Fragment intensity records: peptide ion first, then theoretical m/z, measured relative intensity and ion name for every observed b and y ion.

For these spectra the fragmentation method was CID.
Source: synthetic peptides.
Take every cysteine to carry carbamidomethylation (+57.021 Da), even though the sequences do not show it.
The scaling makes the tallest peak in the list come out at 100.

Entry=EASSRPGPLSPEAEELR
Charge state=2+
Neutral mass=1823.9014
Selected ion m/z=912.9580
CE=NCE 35
         Mass Rel. Int. (%)         label
      288.119            23            b3
      417.246            11            y3
      531.252            23            b5
      617.325            41            y5
      647.836            11         y12²⁺
      685.326             5            b7
      725.886             5         y13²⁺
      769.402            11         y14²⁺
      812.918             9         y15²⁺
      843.421            25            y7
      848.437           100         y16²⁺
      895.463            48            b9
      930.453            14            y8
      982.495            14           b10
     1079.548             5           b11
     1140.589             9           y10
     1197.611             5           y11
     1208.591            36           b12
     1279.628             7           b13
     1294.664            84           y12
     1408.670            25           b14
     1537.797            45           y14
     1650.797            14           b16

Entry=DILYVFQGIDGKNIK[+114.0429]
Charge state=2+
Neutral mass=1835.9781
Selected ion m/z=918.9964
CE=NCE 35
         Mass Rel. Int. (%)         label
      261.156            12            y1
      342.202            24            b3
      374.240            18            y2
      488.283            14            y3
      505.266            32            b4
      543.799             3          y9²⁺
      604.334            38            b5
      616.378             8            y4
      617.333             6         y10²⁺
      666.867             5         y11²⁺
      673.399            58            y5
      675.359             3         b12²⁺
      732.380             3         b13²⁺
      748.399            33         y12²⁺
      751.403            20            b6
      788.426            70            y6
      804.941            18         y13²⁺
      861.483             5         y14²⁺
      879.461            24            b7
      901.510            28            y7
      936.483            19            b8
      958.532           100            y8
     1049.567            32            b9
     1086.590             8            y9
     1164.594            11           b10
     1221.615             4           b11
     1233.659            92           y10
     1332.727            37           y11
     1349.710            10           b12
     1463.753            14           b13
     1495.790            12           y12
     1576.837            86           b14

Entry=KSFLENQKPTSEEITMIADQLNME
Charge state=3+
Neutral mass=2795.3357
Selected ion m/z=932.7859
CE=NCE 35
         Mass Rel. Int. (%)         label
      279.101             2            y2
      363.203             1            b3
      393.144             4            y3
      476.287             2            b4
      488.267             2          b8²⁺
      506.228             3            y4
      587.317             2         b10²⁺
      605.329             3            b5
      630.833             3         b11²⁺
      634.286             5            y5
      695.354             5         b12²⁺
      719.372             4            b6
      749.313             7            y6
      759.875             7         b13²⁺
      816.417            21         b14²⁺
      820.351            33            y7
      847.431             9            b7
      866.941            22         b15²⁺
      975.526             8            b8
      989.004           100         b17²⁺
     1024.522            36         b18²⁺
     1039.493             2         y18²⁺
     1064.475             8            y9
     1072.579             1            b9
     1082.036            20         b19²⁺
     1096.514             3         y19²⁺
     1146.065             9         b20²⁺
     1165.523            14           y10
     1173.626             2           b10
     1202.607            39         b21²⁺
     1217.577             2         y21²⁺
     1259.628            44         b22²⁺
     1260.658            48           b11
     1278.607             5           y11
     1334.628             6         y23²⁺
     1389.701             2           b12

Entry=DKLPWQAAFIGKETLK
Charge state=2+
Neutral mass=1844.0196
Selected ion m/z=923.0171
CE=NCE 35
         Mass Rel. Int. (%)         label
      357.213             6            b3
      361.245             3            y3
      490.287             3            y4
      529.277             4          b9²⁺
      603.348             1         y11²⁺
      618.382             2            y5
      640.345             2            b5
      675.404            15            y6
      696.388             5         y12²⁺
      744.914           100         y13²⁺
      768.404             4            b6
      788.488             9            y7
      793.422             3         b14²⁺
      801.456            36         y14²⁺
      839.441             4            b7
      849.964            10         b15²⁺
      865.504            43         y15²⁺
      910.478             3            b8
      935.556            11            y8
     1006.593            15            y9
     1057.547             5            b9
     1077.630            22           y10
     1170.631            11           b10
     1205.689            10           y11
     1227.652             2           b11
     1355.747             3           b12
     1391.768             4           y12
     1484.790             2           b13
     1488.821            43           y13
     1585.837             2           b14
     1601.905             1           y14
     1698.921             1           b15

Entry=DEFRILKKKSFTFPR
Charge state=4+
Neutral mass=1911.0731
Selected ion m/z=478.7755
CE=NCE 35
         Mass Rel. Int. (%)         label
      175.119             3            y1
      245.077             6            b2
      272.172            22            y2
      274.627             2          b4²⁺
      334.182             2          y5²⁺
      380.229             2          y9³⁺
      386.905            12          b9³⁺
      417.924            25         y10³⁺
      419.240            20            y3
      441.745            12          y7²⁺
      455.619             6         y11³⁺
      464.938            16         b11³⁺
      498.621            21         b12³⁺
      505.793            12          y8²⁺
      507.652             4         y12³⁺
      515.806             2          b8²⁺
      520.288            19            y4
      548.246            34            b4
      556.675           100         y13³⁺
      569.840            20          y9²⁺
      579.853            13          b9²⁺
      599.689             8         y14³⁺
      623.369             2         b10²⁺
      626.382             7         y10²⁺
      661.330             8            b5
      667.356             6            y5
      696.904             7         b11²⁺
      747.427             3         b12²⁺
      754.388             7            y6
      774.414             5            b6
      820.962             2         b13²⁺
      882.483             3            y7
      902.509             2            b7

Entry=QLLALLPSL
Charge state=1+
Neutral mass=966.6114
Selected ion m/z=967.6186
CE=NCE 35
         Mass Rel. Int. (%)         label
      316.187             2            y3
      355.234             3            b3
      426.271             5            b4
      429.271             7            y4
      539.355            21            b5
      542.355             3            y5
      613.392             2            y6
      652.439           100            b6
      726.476             3            y7
      749.492             6            b7
      836.524            76            b8

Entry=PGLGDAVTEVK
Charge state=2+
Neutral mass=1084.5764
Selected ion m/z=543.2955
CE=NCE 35
         Mass Rel. Int. (%)         label
      155.081             5            b2
      246.181            45            y2
      268.166            17            b3
      325.187             9            b4
      375.224             7            y3
      440.214            78            b5
      466.258             3          y9²⁺
      476.271            31            y4
      494.769             4         y10²⁺
      511.251             8            b6
      575.340            18            y5
      610.320            17            b7
      646.377            94            y6
      711.367             4            b8
      761.404            26            y7
      818.425           100            y8
      840.410            75            b9
      931.509            40            y9
      939.478            19           b10
      988.531            50           y10

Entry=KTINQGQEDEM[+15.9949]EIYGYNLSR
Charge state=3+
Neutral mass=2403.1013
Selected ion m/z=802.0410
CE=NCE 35
         Mass Rel. Int. (%)         label
      262.151             3            y2
      343.234             2            b3
      375.235             3            y3
      436.717             3          y7²⁺
      457.277             2            b4
      489.278            15            y4
      493.259             2          y8²⁺
      557.780             2          y9²⁺
      572.267             2         b10²⁺
      585.336             4            b5
      631.298             4         y10²⁺
      642.357             2            b6
      645.785             4         b11²⁺
      652.341            20            y5
      709.363            67            y6
      710.306            58         b12²⁺
      753.332            20         y12²⁺
      766.849            57         b13²⁺
      770.416            10            b7
      848.380            29         b14²⁺
      872.426           100            y7
      876.891            12         b15²⁺
      899.458             3            b8
      910.394             2         y15²⁺
      958.423            13         b16²⁺
      974.423             2         y16²⁺
      985.510            12            y8
     1014.485             3            b9
     1015.444             9         b17²⁺
     1031.445             5         y17²⁺
     1071.986            16         b18²⁺
     1114.553             7            y9
     1115.502            10         b19²⁺
     1143.528             4           b10
     1261.588             1           y10
     1290.563             2           b11
     1419.606             1           b12
     1532.690             2           b13

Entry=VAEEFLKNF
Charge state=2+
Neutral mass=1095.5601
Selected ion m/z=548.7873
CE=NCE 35
         Mass Rel. Int. (%)         label
      166.086            27            y1
      171.113            19            b2
      261.158             4          y4²⁺
      280.129            65            y2
      300.155            15            b3
      408.224            96            y3
      409.226            27          b7²⁺
      429.198            50            b4
      463.735            23          y7²⁺
      466.248            65          b8²⁺
      499.253            19          y8²⁺
      521.308            73            y4
      576.266            27            b5
      668.377            73            y5
      689.350           100            b6
      797.419            42            y6
      817.445            88            b7
      926.462            62            y7
      931.488            88            b8
      997.499            12            y8

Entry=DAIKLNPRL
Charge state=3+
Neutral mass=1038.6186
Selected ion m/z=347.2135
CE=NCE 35
         Mass Rel. Int. (%)         label
      187.071            10            b2
      193.132             2          y3²⁺
      370.742            12          y6²⁺
      385.256             6            y3
      427.285           100          y7²⁺
      454.769            13          b8²⁺
      462.803             3          y8²⁺
      612.383             2            y5

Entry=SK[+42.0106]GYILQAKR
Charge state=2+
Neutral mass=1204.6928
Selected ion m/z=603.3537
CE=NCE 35
         Mass Rel. Int. (%)         label
      175.119             3            y1
      258.145            21            b2
      303.214             8            y2
      315.166            20            b3
      374.251            15            y3
      474.785            21          y8²⁺
      478.230            13            b4
      502.310            28            y4
      516.298             1          b9²⁺
      559.838            13          y9²⁺
      591.314             7            b5
      615.394            44            y5
      704.398             2            b6
      728.478            42            y6
      832.456             3            b7
      891.541            17            y7
      903.493             4            b8
      948.562           100            y8
     1031.588             4            b9

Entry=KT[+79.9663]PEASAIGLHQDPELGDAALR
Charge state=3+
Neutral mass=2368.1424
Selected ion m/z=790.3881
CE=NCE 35
         Mass Rel. Int. (%)         label
      310.116            27            b2
      359.240             2            y3
      383.163             1          b7²⁺
      422.730             4          y8²⁺
      430.277            25            y4
      439.705             4          b8²⁺
      468.215             2          b9²⁺
      471.256             5          y9²⁺
      524.757             2         b10²⁺
      528.770             1         y10²⁺
      536.212             6            b4
      545.304             3            y5
      592.799             3         y11²⁺
      593.287            12         b11²⁺
      602.326            18            y6
      607.249             4            b5
      657.316             9         b12²⁺
      661.328            25         y12²⁺
      694.281             2            b6
      715.410            80            y7
      717.870            10         y13²⁺
      746.381            26         y14²⁺
      763.356            19         b14²⁺
      765.318             4            b7
      802.923             4         y15²⁺
      827.877             3         b15²⁺
      838.442             9         y16²⁺
      844.452             2            y8
      878.402             8            b8
      881.958            16         y17²⁺
      884.419             5         b16²⁺
      912.930             2         b17²⁺
      917.476            27         y18²⁺
      935.423             4            b9
      941.505           100            y9
      970.443            14         b18²⁺
      981.998             8         y19²⁺
     1005.962             3         b19²⁺
     1030.524            81         y20²⁺
     1041.481             3         b20²⁺
     1048.507            12           b10
     1056.532            23           y10
     1098.023             4         b21²⁺
     1121.031            14         y21²⁺
     1184.591            14           y11
     1185.566            10           b11
     1321.650             4           y12
     1428.652             1           b13
     1434.734             4           y13
     1491.755             3           y14

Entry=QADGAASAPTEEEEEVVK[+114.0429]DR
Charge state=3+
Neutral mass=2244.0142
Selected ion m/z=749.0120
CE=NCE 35
         Mass Rel. Int. (%)         label
      290.146             9            y2
      315.130             2            b3
      316.180             1          y4²⁺
      365.714             1          y5²⁺
      443.188             2            b5
      494.757             2          y7²⁺
      514.226             4            b6
      532.284            35            y3
      559.278             2          y8²⁺
      601.258             2            b7
      623.799             2          y9²⁺
      631.352            34            y4
      672.295             7            b8
      688.320             2         y10²⁺
      730.421            13            y5
      787.371            70         y12²⁺
      822.889            28         y13²⁺
      859.463             9            y6
      866.405           100         y14²⁺
      870.395             1           b10
      901.924            52         y15²⁺
      937.442             4         y16²⁺
      965.953            11         y17²⁺
      978.445             1         b18²⁺
      988.506             6            y7
      999.438             1           b11
     1023.467            14         y18²⁺
     1035.958             2         b19²⁺
     1058.985             4         y19²⁺
     1117.548             3            y8
     1246.591             2            y9
     1515.608             1           b15

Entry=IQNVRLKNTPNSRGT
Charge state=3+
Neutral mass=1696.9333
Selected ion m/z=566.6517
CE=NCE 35
         Mass Rel. Int. (%)         label
      242.150             7            b2
      316.162             7          y6²⁺
      356.193             2            b3
      366.685             2          y7²⁺
      420.220             2            y4
      426.774             5          b7²⁺
      455.261             2            b4
      483.796            10          b8²⁺
      487.754             2          y9²⁺
      534.263            21            y5
      544.296             3         y10²⁺
      611.362            11            b5
      622.347             7         y11²⁺
      631.316            38            y6
      671.881             6         y12²⁺
      724.446             3            b6
      728.903           100         y13²⁺
      732.363             8            y7
      789.945             1         b14²⁺
      792.932            24         y14²⁺
      846.406            11            y8
      852.541             7            b7
      966.584             1            b8